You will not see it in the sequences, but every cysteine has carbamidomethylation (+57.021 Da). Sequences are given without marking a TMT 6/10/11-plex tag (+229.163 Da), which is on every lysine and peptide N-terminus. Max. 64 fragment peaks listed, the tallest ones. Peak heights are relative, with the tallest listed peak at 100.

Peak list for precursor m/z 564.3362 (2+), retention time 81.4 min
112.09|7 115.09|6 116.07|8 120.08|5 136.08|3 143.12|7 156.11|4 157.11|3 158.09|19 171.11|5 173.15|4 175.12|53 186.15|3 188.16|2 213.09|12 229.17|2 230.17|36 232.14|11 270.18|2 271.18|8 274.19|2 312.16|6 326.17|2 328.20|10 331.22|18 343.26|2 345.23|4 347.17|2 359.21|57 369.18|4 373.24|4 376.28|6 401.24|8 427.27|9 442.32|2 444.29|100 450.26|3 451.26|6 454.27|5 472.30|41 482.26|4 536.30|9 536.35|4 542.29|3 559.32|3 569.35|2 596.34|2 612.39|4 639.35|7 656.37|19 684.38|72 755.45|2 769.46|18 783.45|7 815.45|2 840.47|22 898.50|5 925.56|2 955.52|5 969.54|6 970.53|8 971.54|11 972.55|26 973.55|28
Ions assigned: 112.09 = immonium R-NH3 | 143.12 = int(GL-CO) | 157.11 = y1-H2O | 158.09 = y1-NH3 | 171.11 = int(GL) | 175.12 = y1 | 213.09 = int(PD) | 230.17 = intact tag | 270.18 = int(VGL) | 271.18 = y2-NH3 | 312.16 = int(PDV) | 326.17 = int(IPD) | 328.20 = y3-NH3 | 331.22 = a1 | 345.23 = y3 | 359.21 = b1 | 369.18 = int(PDVG) | 427.27 = y4-NH3 | 444.29 = y4 | 472.30 = b2 | 482.26 = int(PDVGL) | 542.29 = y5-NH3 | 559.32 = y5 | 569.35 = b3 | 639.35 = y6-NH3 | 656.37 = y6 | 684.38 = b4 | 755.45 = a5 | 769.46 = y7 | 783.45 = b5 | 840.47 = b6
Top candidate: EIPDVGLR
How sure: 99%
Modified residues: only the fixed ones
Formula: C47[13C]4H87N12[15N]O15
Share of listed intensity explained: 74%
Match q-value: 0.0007
Protein: rRNA biogenesis protein RRP5 (RRP5, Q05022)
Protein positions: 714-721
Taxon: Saccharomyces cerevisiae
Precursor neutral mass: 1126.658 Da
Peptide ends: one end was not made by the enzyme

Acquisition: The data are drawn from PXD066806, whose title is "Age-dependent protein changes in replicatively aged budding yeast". The analysed material came from Saccharomyces cerevisiae. Conditions of this sample: strain: BY4743 (diploid); material: isolated nuclei. The protein sample was treated with trypsin for digestion. Measurements were performed with Q Exactive as the instrument.